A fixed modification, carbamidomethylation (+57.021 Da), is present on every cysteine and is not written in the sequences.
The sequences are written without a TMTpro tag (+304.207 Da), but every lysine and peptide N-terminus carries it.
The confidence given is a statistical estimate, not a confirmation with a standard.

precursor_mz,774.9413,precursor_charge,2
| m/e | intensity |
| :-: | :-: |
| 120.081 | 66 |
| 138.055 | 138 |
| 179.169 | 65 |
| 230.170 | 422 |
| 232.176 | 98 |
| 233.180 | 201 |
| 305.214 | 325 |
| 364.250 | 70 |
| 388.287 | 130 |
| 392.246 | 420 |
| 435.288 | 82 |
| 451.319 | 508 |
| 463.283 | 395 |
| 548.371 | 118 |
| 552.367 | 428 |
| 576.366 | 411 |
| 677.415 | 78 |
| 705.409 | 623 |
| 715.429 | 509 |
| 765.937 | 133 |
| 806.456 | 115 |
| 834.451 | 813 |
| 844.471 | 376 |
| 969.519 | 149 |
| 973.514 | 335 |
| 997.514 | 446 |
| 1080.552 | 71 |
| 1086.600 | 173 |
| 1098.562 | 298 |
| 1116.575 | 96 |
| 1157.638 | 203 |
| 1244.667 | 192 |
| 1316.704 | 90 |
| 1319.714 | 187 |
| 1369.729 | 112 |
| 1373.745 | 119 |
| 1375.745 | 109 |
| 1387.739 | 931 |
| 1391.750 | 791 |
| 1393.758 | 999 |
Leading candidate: SALEEYTK 0.99
Modified residues: only the fixed ones; Elemental formula: C57[13C]14H115N11[15N]4O22; Theoretical neutral mass: 1547.8692 Da; Precursor mass error: -0.8 ppm; Bonds covered: 7 of 7; From protein: Apolipoprotein A-I (APOA1, P02647); Observed mass: 1547.868 Da; Termini: one end was not made by the enzyme; Order not fixed by the main ion series: none
Peaks accounted for: {"y1": 451.319, "y2": 552.367, "y3": 715.429, "y4": 844.471, "y5": 973.514, "y6": 1086.600, "y7": 1157.638, "b1": 392.246, "b2": 463.283, "b3": 576.366, "b4": 705.409, "b5": 834.451, "b6": 997.514, "b7": 1098.562, "b7-H2O": 1080.552, "a1": 364.250, "a2": 435.288, "a3": 548.371, "a4": 677.415, "a5": 806.456, "a6": 969.519, "prec-H2O 2+": 765.937, "cleaved tag": 305.214}

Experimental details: Species of origin: Homo sapiens. Cleavage enzyme: trypsin. Peptides were fragmented with HCD and the spectra were recorded on Orbitrap Exploris 480.